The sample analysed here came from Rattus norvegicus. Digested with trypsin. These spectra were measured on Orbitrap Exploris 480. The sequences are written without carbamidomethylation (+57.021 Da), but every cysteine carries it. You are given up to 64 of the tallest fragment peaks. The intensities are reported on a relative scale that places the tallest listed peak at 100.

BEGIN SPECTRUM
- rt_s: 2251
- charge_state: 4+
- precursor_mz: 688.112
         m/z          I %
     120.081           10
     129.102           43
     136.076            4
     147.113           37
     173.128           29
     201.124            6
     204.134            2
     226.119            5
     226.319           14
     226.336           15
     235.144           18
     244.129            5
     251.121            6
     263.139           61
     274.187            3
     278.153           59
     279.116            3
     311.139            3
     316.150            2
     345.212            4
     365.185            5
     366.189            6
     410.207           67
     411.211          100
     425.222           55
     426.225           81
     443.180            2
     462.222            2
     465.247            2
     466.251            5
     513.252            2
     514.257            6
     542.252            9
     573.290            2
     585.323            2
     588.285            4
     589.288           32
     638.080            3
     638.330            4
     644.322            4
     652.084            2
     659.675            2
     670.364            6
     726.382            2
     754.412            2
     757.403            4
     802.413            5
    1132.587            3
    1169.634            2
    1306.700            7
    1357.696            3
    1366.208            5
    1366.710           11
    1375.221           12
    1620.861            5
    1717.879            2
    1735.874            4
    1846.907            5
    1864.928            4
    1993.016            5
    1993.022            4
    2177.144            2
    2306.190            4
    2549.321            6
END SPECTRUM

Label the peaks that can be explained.
y1 = 147.113, y3 = 345.212, y9 = 1169.634, y9(2+) = 585.323, y10 = 1306.700, y13 = 1620.861, y14 = 1735.874, y15 = 1864.928, y16 = 1993.022, y18 = 2177.144, y18(3+) = 726.382, y19 = 2306.190, y21 = 2549.321, y21(4+) = 638.080, b2 = 201.124, b3 = 316.150, b5 = 573.290, b6 = 644.322, b7 = 757.403, b20(3+) = 802.413, y1-18 = 129.102, y14-18 = 1717.879, y15-18 = 1846.907, a2 = 173.128, precursor(2+) = 1375.221, y21(4+) 13C = 638.330

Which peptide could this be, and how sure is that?
SLDKEAIKEDNSIHWERPQKPTK
Certainty: near certain